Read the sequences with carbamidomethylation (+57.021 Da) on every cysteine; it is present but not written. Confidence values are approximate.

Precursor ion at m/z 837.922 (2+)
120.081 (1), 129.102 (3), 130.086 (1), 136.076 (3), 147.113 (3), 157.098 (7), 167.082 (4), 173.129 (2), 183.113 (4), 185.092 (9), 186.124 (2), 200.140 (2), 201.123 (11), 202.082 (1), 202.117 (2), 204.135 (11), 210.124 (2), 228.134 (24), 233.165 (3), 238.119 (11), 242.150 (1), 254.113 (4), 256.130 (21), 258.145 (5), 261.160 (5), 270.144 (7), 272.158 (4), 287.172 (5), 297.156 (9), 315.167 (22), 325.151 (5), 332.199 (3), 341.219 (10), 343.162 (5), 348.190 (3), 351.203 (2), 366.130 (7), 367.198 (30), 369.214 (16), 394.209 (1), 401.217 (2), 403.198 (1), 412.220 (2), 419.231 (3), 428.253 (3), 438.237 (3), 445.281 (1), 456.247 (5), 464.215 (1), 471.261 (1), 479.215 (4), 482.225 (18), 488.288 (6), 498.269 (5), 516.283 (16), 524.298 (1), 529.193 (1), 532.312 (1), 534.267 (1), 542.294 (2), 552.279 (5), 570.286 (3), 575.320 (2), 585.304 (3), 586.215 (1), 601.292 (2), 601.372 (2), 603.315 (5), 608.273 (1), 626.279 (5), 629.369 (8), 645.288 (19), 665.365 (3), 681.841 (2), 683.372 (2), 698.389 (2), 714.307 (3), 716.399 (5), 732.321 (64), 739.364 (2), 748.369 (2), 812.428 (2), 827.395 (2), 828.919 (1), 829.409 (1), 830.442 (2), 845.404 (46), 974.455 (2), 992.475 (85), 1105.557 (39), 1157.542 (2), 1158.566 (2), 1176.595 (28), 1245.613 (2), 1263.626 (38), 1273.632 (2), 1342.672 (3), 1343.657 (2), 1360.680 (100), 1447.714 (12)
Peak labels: 147.113: y1 | 204.135: y2 | 367.198: y3 | 482.225: y4 | 645.288: y5 | 732.321: y6 | 845.404: y7 | 992.475: y8 | 1105.557: y9 | 1176.595: y10 | 1263.626: y11 | 1360.680: y12 | 1447.714: y13 | 228.134: b3 | 315.167: b4 | 412.220: b5 | 570.286: b7 | 683.372: b8 | 830.442: b9 | 129.102: y1-H2O | 130.086: y1-NH3 | 186.124: y2-H2O | 464.215: y4-H2O | 714.307: y6-H2O | 827.395: y7-H2O | 974.455: y8-H2O | 1245.613: y11-H2O | 1342.672: y12-H2O | 1343.657: y12-NH3 | 210.124: b3-H2O | 297.156: b4-H2O | 394.209: b5-H2O | 552.279: b7-H2O | 665.365: b8-H2O | 812.428: b9-H2O | 200.140: a3 | 287.172: a4 | 542.294: a7 | 828.919: precursor-H2O++ | 829.409: precursor-NH3++ | 157.098: int(SP-CO) | 167.082: int(SP-H2O) | 173.129: int(LS-CO) | 183.113: int(LS-H2O) | 185.092: int(SP) | 201.123: int(LS) | 233.165: int(LF-CO) | 238.119: int(PSA-H2O) | 256.130: int(PSA) | 258.145: int(GLS) | 261.160: int(LF) | 332.199: int(ALF) | 343.162: int(SPSA) | 348.190: int(FIS) | 366.130: int(SYD) | 369.214: int(PSAL) | 419.231: int(SALF) | 445.281: int(ALFI) | 479.215: int(ISYD) | 516.283: int(PSALF) | 529.193: int(SYDY) | 629.369: int(PSALFI) | 120.081: immonium F | 136.076: immonium Y
Proposed sequence: GGLSPSALFISYDYGK
Assignment confidence: 99%
Molecular formula: C78H115N17O24
Calculated monoisotopic mass: 1673.8301 Da
Explained intensity: 88%
Backbone bonds with an ion: 13 of 15
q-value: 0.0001
Measured neutral mass: 1673.829 Da
Residues the ladder does not order: G1-L3

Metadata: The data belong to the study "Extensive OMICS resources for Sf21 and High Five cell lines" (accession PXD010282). The study's record names Spodoptera frugiperda and Trichoplusia ni. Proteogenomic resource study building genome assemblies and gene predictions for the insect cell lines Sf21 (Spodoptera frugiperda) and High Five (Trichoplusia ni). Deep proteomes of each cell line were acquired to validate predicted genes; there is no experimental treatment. Sample conditions: strain: High Five; material: cells; extract: tryptic peptides, high pH reversed-phase prefractionated; method: MaxQuant Andromeda peak list, HCD FTMS. Enzyme used for proteolysis: trypsin. Fragment peaks have been charge-reduced to 1+ wherever their charge could be determined.